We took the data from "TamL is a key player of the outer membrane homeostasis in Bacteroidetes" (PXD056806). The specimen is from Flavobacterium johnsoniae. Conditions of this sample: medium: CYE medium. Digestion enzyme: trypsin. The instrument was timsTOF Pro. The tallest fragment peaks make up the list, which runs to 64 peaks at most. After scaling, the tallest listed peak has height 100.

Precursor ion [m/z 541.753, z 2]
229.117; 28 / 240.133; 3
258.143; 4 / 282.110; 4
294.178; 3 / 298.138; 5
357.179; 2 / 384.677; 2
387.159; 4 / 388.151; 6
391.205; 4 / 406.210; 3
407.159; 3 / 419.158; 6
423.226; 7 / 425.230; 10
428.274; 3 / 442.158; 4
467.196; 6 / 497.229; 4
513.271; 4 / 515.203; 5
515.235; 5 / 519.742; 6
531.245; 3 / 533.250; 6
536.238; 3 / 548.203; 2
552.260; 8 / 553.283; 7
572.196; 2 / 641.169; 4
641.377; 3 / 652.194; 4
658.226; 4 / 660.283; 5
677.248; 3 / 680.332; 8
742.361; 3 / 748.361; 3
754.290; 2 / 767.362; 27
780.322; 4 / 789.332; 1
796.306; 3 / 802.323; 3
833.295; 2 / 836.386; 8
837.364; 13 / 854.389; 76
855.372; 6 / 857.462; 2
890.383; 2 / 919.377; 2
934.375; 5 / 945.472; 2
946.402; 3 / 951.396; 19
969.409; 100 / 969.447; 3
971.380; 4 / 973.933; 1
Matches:
#1 IDSSQEEFK [very high, 99%]
Modifications: none | Molecular formula: C46H71N11O19 | Theoretical neutral mass: 1081.4928 Da | Bond coverage: 7 of 8 | Precursor neutral mass: 1081.491 Da | Peptide ends: one end was not made by the enzyme
Annotated peaks:
294.18	y2+
423.23	y3+
552.26	y4+
680.33	y5+
767.36	y6+
854.39	y7+
969.41	y8+
229.12	b2+
531.25	b5+
660.28	b6+
789.33	b7+
836.39	y7-H2O+
837.36	y7-NH3+
951.40	y8-H2O+
298.14	b3-H2O+
919.38	b8-NH3+
533.25	parent-NH3++